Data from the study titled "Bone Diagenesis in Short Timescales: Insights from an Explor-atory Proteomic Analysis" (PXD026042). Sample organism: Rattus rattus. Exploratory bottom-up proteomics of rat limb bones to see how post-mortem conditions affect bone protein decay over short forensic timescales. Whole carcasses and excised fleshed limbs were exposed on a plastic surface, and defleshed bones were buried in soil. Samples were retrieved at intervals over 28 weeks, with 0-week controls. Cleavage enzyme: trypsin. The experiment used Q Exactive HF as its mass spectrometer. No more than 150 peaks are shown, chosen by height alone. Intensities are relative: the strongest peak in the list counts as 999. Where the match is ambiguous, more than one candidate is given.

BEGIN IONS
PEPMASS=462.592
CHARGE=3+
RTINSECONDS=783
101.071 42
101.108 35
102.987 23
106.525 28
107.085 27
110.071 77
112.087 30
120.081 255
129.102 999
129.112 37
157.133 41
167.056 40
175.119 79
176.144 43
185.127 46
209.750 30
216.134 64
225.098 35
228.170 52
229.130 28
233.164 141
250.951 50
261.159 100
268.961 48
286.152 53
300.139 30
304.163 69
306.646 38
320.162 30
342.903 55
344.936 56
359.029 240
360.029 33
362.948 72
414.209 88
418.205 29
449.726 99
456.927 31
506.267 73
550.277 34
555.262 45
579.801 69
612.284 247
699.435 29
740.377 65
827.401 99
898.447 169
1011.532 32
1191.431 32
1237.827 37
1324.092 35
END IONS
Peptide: VKFLASKGHNER, firm, 99%
PTMs: none | Theoretical neutral mass: 1384.7575 Da | Intensity explained: 39% | Cleavages seen: 10 of 11 | Source protein: 45 kDa calcium-binding protein (Sdf4, Q91ZS3) | Residues: 163-174 | Measured neutral mass: 1384.754 Da
Peak labels: 120.081: imm(F), 612.284: y5, 898.447: y8, 449.726: y8++, 414.209: y7++, 175.119: y1, 110.071: imm(H), 506.267: y9++, 579.801: y10++, 304.163: y2, 740.377: y6, 286.152: y2-H2O, 228.170: b2, 555.262: y4, 306.646: y5++, 129.112: imm(R), 101.108: imm(K), 1011.532: y9, 112.087: imm(R-NH3), 418.205: y3